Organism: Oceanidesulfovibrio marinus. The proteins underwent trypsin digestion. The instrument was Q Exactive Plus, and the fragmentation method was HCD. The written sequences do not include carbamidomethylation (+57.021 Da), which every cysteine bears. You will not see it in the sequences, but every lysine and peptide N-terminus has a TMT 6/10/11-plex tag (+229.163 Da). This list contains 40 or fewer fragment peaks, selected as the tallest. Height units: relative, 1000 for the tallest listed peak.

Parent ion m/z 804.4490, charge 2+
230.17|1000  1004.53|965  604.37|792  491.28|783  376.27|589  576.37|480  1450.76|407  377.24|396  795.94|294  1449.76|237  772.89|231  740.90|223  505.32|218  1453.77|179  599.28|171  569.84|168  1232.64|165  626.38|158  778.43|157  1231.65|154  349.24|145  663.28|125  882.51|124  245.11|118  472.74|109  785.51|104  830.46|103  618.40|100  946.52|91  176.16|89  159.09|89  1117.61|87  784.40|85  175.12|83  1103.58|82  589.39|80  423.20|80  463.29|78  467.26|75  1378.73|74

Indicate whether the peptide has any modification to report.
Modifications to report: none.

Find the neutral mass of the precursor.
1606.883 Da, which is the difference m/z − 1.00728 multiplied by 2.

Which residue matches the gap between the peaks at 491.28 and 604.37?
The gap comes to 113.09. The residue that fits is leucine or isoleucine (L/I), residue mass 113.08.

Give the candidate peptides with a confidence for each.
FNLPECIEK
Probability: 0.99

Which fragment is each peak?
230.17 [cleaved tag]; 349.24 [a1]; 376.27 [y1]; 377.24 [b1]; 463.29 [a2]; 491.28 [b2]; 505.32 [y2]; 576.37 [a3]; 604.37 [b3]; 618.40 [y3]; 778.43 [y4]; 795.94 [p-NH3(2+)]; 830.46 [b5]; 1004.53 [y6]; 1103.58 [b7]; 1117.61 [y7]; 1231.65 [y8]

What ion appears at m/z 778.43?
The signal at m/z 778.43 is annotated y4: the last 4 residues (CIEK), charge 1+.

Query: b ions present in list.
b1, b2, b3, b5 and b7.